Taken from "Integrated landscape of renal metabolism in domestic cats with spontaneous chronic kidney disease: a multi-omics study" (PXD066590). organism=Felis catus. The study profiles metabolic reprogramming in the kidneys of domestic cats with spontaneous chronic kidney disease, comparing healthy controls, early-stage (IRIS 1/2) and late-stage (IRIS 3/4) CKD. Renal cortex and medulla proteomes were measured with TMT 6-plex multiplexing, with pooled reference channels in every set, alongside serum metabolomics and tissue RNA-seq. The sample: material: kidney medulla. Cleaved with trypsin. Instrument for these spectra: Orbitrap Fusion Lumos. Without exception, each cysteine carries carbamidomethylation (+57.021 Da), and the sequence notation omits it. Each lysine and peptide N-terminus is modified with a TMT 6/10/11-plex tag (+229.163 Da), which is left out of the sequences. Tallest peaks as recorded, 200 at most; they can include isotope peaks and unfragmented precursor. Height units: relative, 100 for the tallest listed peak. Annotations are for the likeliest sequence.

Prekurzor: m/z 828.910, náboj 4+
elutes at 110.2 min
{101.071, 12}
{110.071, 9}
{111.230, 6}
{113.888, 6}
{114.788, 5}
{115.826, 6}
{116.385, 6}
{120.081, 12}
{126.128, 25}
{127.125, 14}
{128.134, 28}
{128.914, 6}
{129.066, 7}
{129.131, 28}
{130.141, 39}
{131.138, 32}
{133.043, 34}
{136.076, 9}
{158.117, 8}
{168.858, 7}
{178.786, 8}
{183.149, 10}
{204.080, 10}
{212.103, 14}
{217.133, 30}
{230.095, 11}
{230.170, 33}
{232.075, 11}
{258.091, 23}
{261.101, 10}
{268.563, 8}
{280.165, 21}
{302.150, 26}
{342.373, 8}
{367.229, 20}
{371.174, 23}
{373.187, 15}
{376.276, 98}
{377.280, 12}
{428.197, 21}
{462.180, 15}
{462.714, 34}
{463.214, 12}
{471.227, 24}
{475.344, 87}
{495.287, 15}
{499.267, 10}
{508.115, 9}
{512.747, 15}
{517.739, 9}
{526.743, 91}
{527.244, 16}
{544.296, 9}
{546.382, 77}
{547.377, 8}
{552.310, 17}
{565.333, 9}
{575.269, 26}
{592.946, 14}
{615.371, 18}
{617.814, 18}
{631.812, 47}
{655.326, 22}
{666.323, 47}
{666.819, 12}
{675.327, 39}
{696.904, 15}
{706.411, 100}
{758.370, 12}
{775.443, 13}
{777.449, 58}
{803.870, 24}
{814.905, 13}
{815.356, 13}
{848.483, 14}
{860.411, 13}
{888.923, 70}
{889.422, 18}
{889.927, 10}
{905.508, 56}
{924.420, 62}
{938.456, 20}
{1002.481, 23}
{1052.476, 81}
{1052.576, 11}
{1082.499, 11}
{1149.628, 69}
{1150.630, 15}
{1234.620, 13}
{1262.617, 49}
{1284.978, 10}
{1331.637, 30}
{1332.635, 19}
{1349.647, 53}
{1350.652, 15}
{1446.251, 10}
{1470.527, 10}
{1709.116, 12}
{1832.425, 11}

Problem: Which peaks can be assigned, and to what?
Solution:
* 101.071 = Imm-Q
* 110.071 = Imm-H
* 120.081 = Imm-F
* 126.128 = reporter ion
* 127.125 = reporter ion
* 128.134 = reporter ion
* 129.066 = internal-GA
* 129.131 = reporter ion
* 130.141 = reporter ion
* 131.138 = reporter ion
* 133.043 = Imm-C(cam)
* 204.080 = internal-AC-28
* 230.095 = internal-PC-28
* 230.170 = cleaved tag
* 232.075 = internal-AC
* 258.091 = internal-PC
* 302.150 = internal-PFG
* 367.229 = b1
* 371.174 = internal-PCL
* 373.187 = internal-PFGA
* 376.276 = y1
* 377.280 = y1 M+1
* 428.197 = internal-PCLG
* 462.180 = internal-CPFG
* 462.714 = b6^2
* 463.214 = b6^2 M+1
* 475.344 = y2
* 495.287 = b2
* 517.739 = b7-18^2
* 526.743 = b7^2
* 527.244 = b7^2 M+1
* 546.382 = y3
* 552.310 = b3
* 575.269 = b8^2
* 631.812 = b9^2
* 655.326 = internal-PCLGVQ
* 666.323 = b10-18^2
* 666.819 = b10-18^2 M+1
* 675.327 = b10^2
* 706.411 = y4
* 777.449 = y5
* 803.870 = b12^2
* 848.483 = y6
* 860.411 = b13^2
* 888.923 = b14^2
* 889.422 = b14^2 M+1
* 889.927 = b14^2 M+2
* 905.508 = y7
* 924.420 = b6
* 938.456 = b15^2
* 1002.481 = b16^2
* 1052.476 = b7
* 1052.576 = y8
* 1082.499 = b17^2
* 1149.628 = y9
* 1150.630 = y9 M+1
* 1234.620 = a9
* 1262.617 = b9
* 1331.637 = b10-18
* 1332.635 = b10-18 M+1
* 1349.647 = b10
* 1350.652 = b10 M+1

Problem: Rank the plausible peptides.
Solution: HQGPCDQPLSPCLGVQCPFGAACAVK
Confidence: very strong, 99%